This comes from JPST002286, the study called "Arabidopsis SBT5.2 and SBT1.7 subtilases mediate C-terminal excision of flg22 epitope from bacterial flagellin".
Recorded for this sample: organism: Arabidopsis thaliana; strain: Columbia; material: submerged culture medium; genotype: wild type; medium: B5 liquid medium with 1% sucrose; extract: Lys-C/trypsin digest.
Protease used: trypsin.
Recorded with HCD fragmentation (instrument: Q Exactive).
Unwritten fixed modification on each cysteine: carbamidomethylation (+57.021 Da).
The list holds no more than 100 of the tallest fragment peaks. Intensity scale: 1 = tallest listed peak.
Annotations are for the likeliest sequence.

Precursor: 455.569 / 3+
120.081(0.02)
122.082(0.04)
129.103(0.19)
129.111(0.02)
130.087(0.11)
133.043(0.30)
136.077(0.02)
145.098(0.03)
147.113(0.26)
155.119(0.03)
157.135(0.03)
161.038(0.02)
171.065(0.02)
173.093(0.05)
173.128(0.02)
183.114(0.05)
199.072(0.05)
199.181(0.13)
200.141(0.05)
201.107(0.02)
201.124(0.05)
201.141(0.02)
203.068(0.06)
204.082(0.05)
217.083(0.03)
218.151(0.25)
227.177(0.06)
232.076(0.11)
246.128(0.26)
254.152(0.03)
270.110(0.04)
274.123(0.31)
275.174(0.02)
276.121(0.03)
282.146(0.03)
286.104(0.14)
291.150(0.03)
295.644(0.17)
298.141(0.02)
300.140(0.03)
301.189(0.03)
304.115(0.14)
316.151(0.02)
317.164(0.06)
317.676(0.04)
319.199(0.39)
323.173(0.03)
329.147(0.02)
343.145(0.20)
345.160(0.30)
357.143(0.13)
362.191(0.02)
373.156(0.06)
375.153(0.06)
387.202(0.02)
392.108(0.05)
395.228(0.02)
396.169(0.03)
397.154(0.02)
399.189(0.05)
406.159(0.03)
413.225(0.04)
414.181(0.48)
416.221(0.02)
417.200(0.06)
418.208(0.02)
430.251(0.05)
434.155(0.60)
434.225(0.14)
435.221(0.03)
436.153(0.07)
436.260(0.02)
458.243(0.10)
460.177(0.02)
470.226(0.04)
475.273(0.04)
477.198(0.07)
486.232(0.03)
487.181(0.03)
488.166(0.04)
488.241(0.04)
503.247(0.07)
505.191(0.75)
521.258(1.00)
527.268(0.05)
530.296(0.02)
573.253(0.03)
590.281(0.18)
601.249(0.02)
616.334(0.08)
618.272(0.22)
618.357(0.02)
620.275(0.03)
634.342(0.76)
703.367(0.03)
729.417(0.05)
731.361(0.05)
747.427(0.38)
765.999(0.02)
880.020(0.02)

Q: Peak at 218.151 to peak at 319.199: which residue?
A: The spacing of 101.048 matches threonine (T), whose residue mass is 101.048.

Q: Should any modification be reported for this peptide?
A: No, there is none to report.

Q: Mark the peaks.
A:
- y(1)-18, 129.103
- y(1)-17, 130.087
- a(1), 133.043
- internal TA-28, 145.098
- y(1), 147.113
- internal TA, 173.093
- internal DT-18, 199.072
- internal IL-28, 199.181
- y(2)-18, 200.141
- y(2)-17, 201.124
- internal SD, 203.068
- internal CA-28, 204.082
- internal DT, 217.083
- y(2), 218.151
- internal IL, 227.177
- internal CA, 232.076
- a(2), 246.128
- b(2), 274.123
- internal SDT-18, 286.104
- internal LSD-18, 298.141
- y(3)-18, 301.189
- internal SDT, 304.115
- internal LSD, 316.151
- y(6)^2+, 317.676
- y(3), 319.199
- internal LCA, 345.160
- internal SDTA, 375.153
- a(3), 406.159
- y(4)-17, 417.200
- b(3), 434.155
- y(4), 434.225
- internal LCAI, 458.243
- a(4), 477.198
- b(4)-18, 487.181
- y(5)-18, 503.247
- b(4), 505.191
- y(5), 521.258
- a(5), 590.281
- y(6)-18, 616.334
- b(5), 618.272
- y(6), 634.342
- a(6), 703.367
- y(7)-18, 729.417
- b(6), 731.361
- y(7), 747.427

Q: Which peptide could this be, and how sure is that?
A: {"CLCAILLSDTAK": "very high"}

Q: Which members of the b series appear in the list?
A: b2, b3, b4, b5 and b6.